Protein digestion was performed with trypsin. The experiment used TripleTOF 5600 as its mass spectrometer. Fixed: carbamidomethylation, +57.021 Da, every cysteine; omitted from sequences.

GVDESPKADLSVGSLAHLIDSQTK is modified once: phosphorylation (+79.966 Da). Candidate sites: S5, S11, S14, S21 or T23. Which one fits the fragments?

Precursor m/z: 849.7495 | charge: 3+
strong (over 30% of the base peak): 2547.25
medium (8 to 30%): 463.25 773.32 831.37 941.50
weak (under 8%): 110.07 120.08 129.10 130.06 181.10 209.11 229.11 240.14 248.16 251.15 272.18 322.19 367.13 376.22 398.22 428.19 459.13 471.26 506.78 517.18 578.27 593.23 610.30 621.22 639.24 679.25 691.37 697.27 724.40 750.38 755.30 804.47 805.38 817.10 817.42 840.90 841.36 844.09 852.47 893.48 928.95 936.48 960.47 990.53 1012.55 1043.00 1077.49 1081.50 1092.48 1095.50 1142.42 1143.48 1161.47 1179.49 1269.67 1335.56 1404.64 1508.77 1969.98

The assignment to S5 agrees with y19++ at 990.53 and b10 at 1092.48, while the assignment to S11 does not. y19++ at 990.53, y12 at 1269.67 and b13 at 1335.56 can be matched with the modification on S5, but not with it on S14. A fit to y4 at 463.25, y6 at 691.37 and y8 at 941.50 is obtained with S5 and not with S21. Modified at S5: GVDES(+79.97)PKADLSVGSLAHLIDSQTK.

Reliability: high
Annotated peaks: 248.16 [y2], 376.22 [y3], 463.25 [y4], 578.27 [y5], 691.37 [y6], 941.50 [y8], 471.26 [y8++], 1012.55 [y9], 506.78 [y9++], 1269.67 [y12], 990.53 [y19++], 1092.48 [b10], 1179.49 [b11], 1335.56 [b13], 928.95 [b18++], 1969.98 [b19], 1043.00 [b20++], 1081.50 [b11-H3PO4], 1161.47 [b11-H2O], 1508.77 [b16-H3PO4], 1077.49 [b21-H2O++], 129.10 [a2], 817.10 [precursor-H3PO4+++], 844.09 [precursor-NH3+++], 2547.25 [precursor], 322.19 [int LAH], 110.07 [imm(H)]